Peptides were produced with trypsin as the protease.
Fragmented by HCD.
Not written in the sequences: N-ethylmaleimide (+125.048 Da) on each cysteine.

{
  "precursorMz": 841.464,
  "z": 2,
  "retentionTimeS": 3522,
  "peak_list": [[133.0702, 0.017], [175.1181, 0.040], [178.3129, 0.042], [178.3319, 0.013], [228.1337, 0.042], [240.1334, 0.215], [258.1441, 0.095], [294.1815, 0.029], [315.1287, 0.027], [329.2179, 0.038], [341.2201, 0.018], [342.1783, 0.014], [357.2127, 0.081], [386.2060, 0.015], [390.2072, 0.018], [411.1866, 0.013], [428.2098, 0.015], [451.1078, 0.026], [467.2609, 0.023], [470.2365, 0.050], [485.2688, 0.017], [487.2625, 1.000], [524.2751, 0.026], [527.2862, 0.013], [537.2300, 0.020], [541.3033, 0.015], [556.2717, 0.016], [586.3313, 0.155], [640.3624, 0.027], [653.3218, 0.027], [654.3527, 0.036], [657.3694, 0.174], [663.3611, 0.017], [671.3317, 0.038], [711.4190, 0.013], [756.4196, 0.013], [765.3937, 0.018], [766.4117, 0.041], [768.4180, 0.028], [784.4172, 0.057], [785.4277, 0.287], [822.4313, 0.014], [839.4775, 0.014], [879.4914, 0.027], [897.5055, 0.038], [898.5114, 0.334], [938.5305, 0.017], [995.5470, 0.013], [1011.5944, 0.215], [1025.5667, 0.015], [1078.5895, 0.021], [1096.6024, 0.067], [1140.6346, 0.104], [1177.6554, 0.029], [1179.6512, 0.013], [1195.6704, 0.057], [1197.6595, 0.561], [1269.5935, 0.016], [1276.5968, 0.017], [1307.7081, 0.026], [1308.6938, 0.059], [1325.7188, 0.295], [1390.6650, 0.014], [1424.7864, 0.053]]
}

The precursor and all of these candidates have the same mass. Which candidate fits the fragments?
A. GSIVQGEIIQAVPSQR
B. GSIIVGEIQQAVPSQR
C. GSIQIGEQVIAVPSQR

Choice A, GSIVQGEIIQAVPSQR. b and y ions matched in the spectrum: 22 for A, 12 for B and 11 for C.

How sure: very strong, 99%
Peak identities: y1 175.1181, y3 390.2072, y4 487.2625, y5 586.3313, y6 657.3694, y7 785.4277, y8 898.5114, y9 1011.5944, y10 1140.6346, y11 1197.6595, y12 1325.7188, y12^2+ 663.3611, y13 1424.7864, b3 258.1441, b4 357.2127, b5 485.2688, b7 671.3317, b8 784.4172, b9 897.5055, b10 1025.5667, b11 1096.6024, b12 1195.6704, y4-NH3 470.2365, y11-H2O 1179.6512, y12-H2O 1307.7081, y12-NH3 1308.6938, y12-H2O^2+ 654.3527, b3-H2O 240.1334, b5-H2O 467.2609, b7-H2O 653.3218, b8-H2O 766.4117, b9-H2O 879.4914, b11-H2O 1078.5895, b12-H2O 1177.6554, a4 329.2179, int VQ 228.1337, int QGE 315.1287, int IVQ 341.2201